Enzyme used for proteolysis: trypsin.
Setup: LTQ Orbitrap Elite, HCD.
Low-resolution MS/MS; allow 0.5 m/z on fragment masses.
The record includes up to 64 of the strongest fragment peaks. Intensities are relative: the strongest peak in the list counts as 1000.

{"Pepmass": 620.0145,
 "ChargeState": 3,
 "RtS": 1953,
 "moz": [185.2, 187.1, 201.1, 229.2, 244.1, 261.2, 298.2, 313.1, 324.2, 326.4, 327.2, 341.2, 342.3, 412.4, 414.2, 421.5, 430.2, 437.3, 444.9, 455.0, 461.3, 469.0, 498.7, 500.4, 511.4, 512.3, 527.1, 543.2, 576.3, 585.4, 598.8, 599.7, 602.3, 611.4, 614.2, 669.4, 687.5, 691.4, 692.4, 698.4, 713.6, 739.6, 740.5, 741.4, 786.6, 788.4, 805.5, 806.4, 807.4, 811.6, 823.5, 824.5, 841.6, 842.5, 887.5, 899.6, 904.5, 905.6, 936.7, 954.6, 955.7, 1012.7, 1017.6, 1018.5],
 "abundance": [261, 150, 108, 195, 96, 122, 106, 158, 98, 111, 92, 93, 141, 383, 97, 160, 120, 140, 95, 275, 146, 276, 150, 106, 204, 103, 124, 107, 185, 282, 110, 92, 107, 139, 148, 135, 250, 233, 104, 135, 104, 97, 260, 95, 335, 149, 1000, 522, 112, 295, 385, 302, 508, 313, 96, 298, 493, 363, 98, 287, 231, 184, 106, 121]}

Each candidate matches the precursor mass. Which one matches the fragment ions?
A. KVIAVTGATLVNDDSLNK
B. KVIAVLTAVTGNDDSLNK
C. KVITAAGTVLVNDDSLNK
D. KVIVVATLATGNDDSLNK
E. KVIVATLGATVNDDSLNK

A; KVIAVTGATLVNDDSLNK. Matched b and y ions: 17 for A, 12 for B, 13 for C, 11 for D and 11 for E.

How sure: near certain, 99%
Labelled peaks:
261.2: y(2)
461.3: y(4)
576.3: y(5)
691.4: y(6)
805.5: y(7)
904.5: y(8)
1017.6: y(9)
412.4: b(4)
511.4: b(5)
669.4: b(7)
740.5: b(8)
841.6: b(9)
421.5: b(9)++
954.6: b(10)
244.1: y(2)-NH3
788.4: y(7)-NH3
887.5: y(8)-NH3
823.5: b(9)-H2O
469.0: b(10)-H2O++
614.2: precursor-H2O+++
692.4: y(6) isotope
741.4: b(8) isotope
806.4: y(7) isotope
842.5: b(9) isotope
905.6: y(8) isotope